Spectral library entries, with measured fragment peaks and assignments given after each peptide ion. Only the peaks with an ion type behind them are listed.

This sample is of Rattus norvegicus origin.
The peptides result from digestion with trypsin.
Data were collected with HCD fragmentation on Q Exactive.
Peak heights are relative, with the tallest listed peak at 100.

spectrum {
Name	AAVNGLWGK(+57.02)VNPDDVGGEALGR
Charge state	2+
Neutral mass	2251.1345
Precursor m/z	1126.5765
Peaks
175.119; 12 <y1>,
232.140; 22 <y2>,
242.150; 7 <b3>,
285.157; 14 <int. AVN>,
345.225; 7 <y3>,
396.188; 7 <b5-NH3>,
413.214; 12 <b5>,
416.262; 20 <y4>,
429.223; 7 <int. WGK(+57.02)>,
498.304; 14 <a6>,
509.272; 14 <b6-NH3>,
526.298; 14 <b6>,
659.343; 37 <y7>,
684.386; 7 <a7>,
695.351; 9 <b7-NH3>,
712.380; 16 <b7>,
758.414; 52 <y8>,
769.403; 6 <b8>,
873.439; 30 <y9>,
920.474; 6 <y17++>,
937.478; 5 <b9-NH3>,
948.970; 5 <y18++>,
949.474; 7 <y18++ iso1>,
954.516; 14 <b9>,
1005.993; 7 <y19++>,
1036.567; 9 <b10-NH3>,
1053.580; 42 <b10>,
1085.520; 100 <y11>,
1118.065; 6 <precursor-NH3++>,
1167.624; 34 <b11>,
1182.536; 9 <y12-NH3>,
1199.564; 93 <y12>,
1298.631; 52 <y13>,
1379.701; 7 <b13>,
1483.732; 17 <y14>,
1494.716; 12 <b14>,
1540.770; 74 <y15>,
1726.859; 44 <y16>
}
Posterior probability: 0.90

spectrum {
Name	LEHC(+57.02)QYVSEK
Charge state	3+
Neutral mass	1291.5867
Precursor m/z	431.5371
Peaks
147.113; 100 <y1>,
215.140; 12 <a2>,
258.145; 14 <y2-H2O>,
276.155; 35 <y2>,
363.187; 50 <y3>,
380.192; 6 <b3>,
462.258; 24 <y4>,
625.317; 7 <y5>,
668.276; 12 <b5>,
736.352; 7 <y6-NH3>,
913.401; 8 <y7>
}
Posterior probability: 0.99